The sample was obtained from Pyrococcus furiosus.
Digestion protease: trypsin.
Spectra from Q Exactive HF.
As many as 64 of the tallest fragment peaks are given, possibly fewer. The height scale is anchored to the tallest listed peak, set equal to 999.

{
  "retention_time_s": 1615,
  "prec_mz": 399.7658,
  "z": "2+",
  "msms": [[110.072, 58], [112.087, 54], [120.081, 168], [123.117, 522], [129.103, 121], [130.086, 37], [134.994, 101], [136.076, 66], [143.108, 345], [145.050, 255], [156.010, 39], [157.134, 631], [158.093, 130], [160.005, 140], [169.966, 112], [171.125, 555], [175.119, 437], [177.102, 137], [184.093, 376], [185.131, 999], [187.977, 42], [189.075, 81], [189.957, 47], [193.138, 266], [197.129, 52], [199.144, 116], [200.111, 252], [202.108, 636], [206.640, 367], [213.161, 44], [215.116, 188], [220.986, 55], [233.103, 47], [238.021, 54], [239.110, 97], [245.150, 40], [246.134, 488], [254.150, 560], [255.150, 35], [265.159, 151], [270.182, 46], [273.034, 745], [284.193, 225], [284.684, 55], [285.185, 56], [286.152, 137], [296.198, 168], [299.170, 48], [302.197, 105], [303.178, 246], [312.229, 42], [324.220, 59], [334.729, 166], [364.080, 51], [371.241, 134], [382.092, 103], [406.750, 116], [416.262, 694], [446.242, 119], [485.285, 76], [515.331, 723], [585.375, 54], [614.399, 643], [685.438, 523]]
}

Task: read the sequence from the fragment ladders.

The 2+ precursor ion, m/z 399.7658, has neutral mass 797.517 Da.

The y ladder begins at 19.018 (water plus a proton) and is read from the C-terminus:
y1 175.119: +156.101 = R
y? 303.178: +128.059 = tentatively Q, or A + G, order unknown
y? 416.262: +113.084 = L/I
y? 515.331: +99.069 = V
y? 614.399: +99.068 = V
y? 685.438: +71.039 = A
Interval from the last y ion to the full peptide (MH+): 113.09 = L/I

Reading, N- to C-terminus: LAVVL<gap 128.059>R (unresolved stretches are given as masses). Any L could be I.

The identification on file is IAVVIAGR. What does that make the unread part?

- AG: calculated 128.059, observed 128.059
Peptide mass: 797.512 Da (calculated).

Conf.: very strong
Peak annotations: [(185.131, "b2"), (515.331, "y5"), (416.262, "y4"), (614.399, "y6"), (157.134, "a2"), (685.438, "y7"), (175.119, "y1"), (303.178, "y3"), (215.116, "y2-NH3"), (286.152, "y3-NH3"), (158.093, "y1-NH3"), (112.087, "imm R-NH3"), (270.182, "AVV internal"), (312.229, "VVI internal")]